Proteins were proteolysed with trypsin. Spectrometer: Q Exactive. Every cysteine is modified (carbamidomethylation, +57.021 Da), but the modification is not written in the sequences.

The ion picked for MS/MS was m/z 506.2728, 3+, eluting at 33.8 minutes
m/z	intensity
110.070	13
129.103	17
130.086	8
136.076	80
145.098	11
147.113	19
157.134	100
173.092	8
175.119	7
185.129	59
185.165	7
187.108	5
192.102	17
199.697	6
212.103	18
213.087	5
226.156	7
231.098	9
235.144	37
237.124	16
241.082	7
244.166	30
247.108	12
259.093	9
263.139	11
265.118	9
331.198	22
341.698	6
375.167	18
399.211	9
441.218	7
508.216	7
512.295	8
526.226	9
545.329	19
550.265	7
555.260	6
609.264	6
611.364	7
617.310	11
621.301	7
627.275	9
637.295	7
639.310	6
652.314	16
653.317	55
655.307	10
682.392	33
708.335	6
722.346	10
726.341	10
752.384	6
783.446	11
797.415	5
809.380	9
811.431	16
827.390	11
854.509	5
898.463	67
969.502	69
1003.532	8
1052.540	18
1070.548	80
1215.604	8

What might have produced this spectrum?
  ALVYTASEHTISPK (99%)

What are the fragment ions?
110.070 imm H, 129.103 y1-H2O, 130.086 y1-NH3, 136.076 imm Y, 145.098 internal TA-CO, 147.113 y1, 157.134 a2, 173.092 internal TA, 185.129 b2, 226.156 y2-H2O, 235.144 internal VY-CO, 237.124 internal YT-CO, 244.166 y2, 247.108 internal YT-H2O, 263.139 internal VY, 265.118 internal YT, 331.198 y3, 341.698 y6 2+, 441.218 y8-NH3 2+, 545.329 y5, 617.310 y11 2+, 682.392 y6, 811.431 y7, 898.463 y8, 969.502 y9, 1052.540 y10-H2O, 1070.548 y10, 1215.604 y11-H2O
Further peaks fit a co-eluting peptide: MAQNAGYTAVISHR/3 at m/z 506.92, with 175.119 y1, 399.211 y3, 512.295 y4, 611.364 y5, 783.446 y7, 1003.532 y9